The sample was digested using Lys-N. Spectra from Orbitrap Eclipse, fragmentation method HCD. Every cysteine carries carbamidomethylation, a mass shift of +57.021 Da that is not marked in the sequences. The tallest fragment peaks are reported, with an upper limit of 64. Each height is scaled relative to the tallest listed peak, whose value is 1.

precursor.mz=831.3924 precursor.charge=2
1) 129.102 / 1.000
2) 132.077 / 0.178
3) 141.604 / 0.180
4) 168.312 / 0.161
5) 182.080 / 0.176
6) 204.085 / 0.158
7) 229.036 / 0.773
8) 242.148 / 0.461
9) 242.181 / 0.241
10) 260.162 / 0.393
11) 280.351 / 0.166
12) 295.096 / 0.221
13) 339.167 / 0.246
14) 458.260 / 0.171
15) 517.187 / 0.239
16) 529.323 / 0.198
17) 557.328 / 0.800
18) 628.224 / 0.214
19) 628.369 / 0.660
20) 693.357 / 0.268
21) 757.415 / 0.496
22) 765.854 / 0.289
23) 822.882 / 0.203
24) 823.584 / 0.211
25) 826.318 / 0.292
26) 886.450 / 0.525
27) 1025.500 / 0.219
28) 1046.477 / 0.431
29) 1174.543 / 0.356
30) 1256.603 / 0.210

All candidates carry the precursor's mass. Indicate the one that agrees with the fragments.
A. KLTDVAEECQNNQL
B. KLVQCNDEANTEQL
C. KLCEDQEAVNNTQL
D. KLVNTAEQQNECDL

It is A, KLTDVAEECQNNQL. The b and y ion matches total 9 for A, 2 for B, 2 for C and 1 for D.

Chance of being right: 0.99
Fragment ions:
242.148,y2-H2O
260.162,y2
458.260,b4
517.187,int. CQNN
557.328,b5
628.369,b6
757.415,b7
765.854,b13^2+
822.882,precursor-NH3^2+
886.450,b8
1046.477,b9
1174.543,b10